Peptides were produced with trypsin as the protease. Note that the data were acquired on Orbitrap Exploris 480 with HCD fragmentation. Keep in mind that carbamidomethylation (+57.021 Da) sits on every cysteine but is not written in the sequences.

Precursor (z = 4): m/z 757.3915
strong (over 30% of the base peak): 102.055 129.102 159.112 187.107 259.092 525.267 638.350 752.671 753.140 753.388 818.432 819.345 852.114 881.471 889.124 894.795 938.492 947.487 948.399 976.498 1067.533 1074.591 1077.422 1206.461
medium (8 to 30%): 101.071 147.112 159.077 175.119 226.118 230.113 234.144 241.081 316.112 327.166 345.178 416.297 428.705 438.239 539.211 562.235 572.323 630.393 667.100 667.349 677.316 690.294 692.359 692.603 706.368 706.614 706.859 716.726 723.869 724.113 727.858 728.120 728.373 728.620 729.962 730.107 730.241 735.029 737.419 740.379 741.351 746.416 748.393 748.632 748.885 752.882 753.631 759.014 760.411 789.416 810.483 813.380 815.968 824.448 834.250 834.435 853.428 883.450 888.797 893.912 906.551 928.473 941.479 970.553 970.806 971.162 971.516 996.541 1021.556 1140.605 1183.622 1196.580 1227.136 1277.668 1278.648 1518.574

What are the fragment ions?
| m/z | ion |
|---|---|
| 852.114 | y23(3+) |
| 818.432 | y22(3+) |
| 102.055 | imm E |
| 947.487 | y26(3+) |
| 159.112 | a2 |
| 187.107 | b2 |
| 753.388 | precursor-NH3(4+) M+1 |
| 976.498 | y27(3+) |
| 1074.591 | y19(2+) |
| 753.140 | precursor-NH3(4+) |
| 894.795 | y24(3+) |
| 789.416 | y21(3+) |
| 996.541 | y17(2+) |
| 716.726 | y19(3+) |
| 752.882 | precursor-H2O(4+) |
| 226.118 | b3-H2O |
| 1227.136 | y22(2+) |
| 1021.556 | y8 |
| 737.419 | y13-H2O(2+) |
| 101.071 | imm Q |
| 416.297 | y3 |
| 1183.622 | y21(2+) |
| 630.393 | y5 |
| 175.119 | y1 |
| 928.473 | y25(3+) |
| 760.411 | y20(3+) |
| 1277.668 | y23(2+) |
| 345.178 | b4 |
| 810.483 | y14(2+) |
| 906.551 | y7 |
| 327.166 | b4-H2O |

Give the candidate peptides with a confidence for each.
VSGTQTSSMGVEQDKGVSVKDYLVDKLR
Estimated probability: 99%

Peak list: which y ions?
y1, y3, y5, y7, y8, y14, y17, y19, y20, y21, y22, y23, y24, y25, y26 and y27.

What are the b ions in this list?
b2 and b4.

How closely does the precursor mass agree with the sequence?
That is an error of -0.7 ppm, since the calculated m/z is 757.3920.

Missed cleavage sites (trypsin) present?
Yes: after K15, K20 and K26 (3 in all).